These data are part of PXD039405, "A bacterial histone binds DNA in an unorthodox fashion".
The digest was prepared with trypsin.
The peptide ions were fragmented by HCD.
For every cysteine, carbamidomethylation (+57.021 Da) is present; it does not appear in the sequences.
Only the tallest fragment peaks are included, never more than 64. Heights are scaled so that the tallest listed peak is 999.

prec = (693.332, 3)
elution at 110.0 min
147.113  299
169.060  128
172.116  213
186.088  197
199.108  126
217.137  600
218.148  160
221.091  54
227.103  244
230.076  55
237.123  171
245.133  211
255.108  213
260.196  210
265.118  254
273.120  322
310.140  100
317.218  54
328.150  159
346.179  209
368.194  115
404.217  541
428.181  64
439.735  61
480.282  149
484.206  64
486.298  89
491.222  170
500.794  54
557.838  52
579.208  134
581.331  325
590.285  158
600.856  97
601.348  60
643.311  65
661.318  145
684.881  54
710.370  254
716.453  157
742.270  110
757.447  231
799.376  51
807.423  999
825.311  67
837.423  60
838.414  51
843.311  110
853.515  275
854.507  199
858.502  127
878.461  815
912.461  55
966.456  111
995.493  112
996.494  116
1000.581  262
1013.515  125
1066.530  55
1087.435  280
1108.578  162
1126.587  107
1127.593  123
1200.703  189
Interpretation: MITYYEDNGIAPETYVAK
Estimated confidence: 99%
Modified residues: none
Calculated mass: 2076.9714 Da
Intensity explained: 56%
Cleavages seen: 11 of 17
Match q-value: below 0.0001
Species: Bdellovibrio bacteriovorus
Ions assigned:
mz,ion
807.423,y7
878.461,y8
217.137,a2
404.217,y7++
581.331,y5
147.113,y1
1087.435,b9
710.370,y6
265.118,int(TY)
227.103,int(PE)
245.133,b2
346.179,b3
237.123,int(TY-CO)
218.148,y2
328.150,int(PET)
590.285,int(PETYV)
480.282,y4
661.318,int(PETYVA)
199.108,int(PE-CO)
310.140,int(PET-H2O)
428.181,int(TYY)
439.735,y8++
230.076,int(DN)
317.218,y3
Further peaks fit a co-eluting peptide: GQSIFHELTLLK/2 at m/z 693.39, with b2 186.088, y2 260.196, b3 273.120, y6 716.453, b7 799.376, y7 853.515, b8 912.461, y8 1000.581, b10 1126.587, y10 1200.703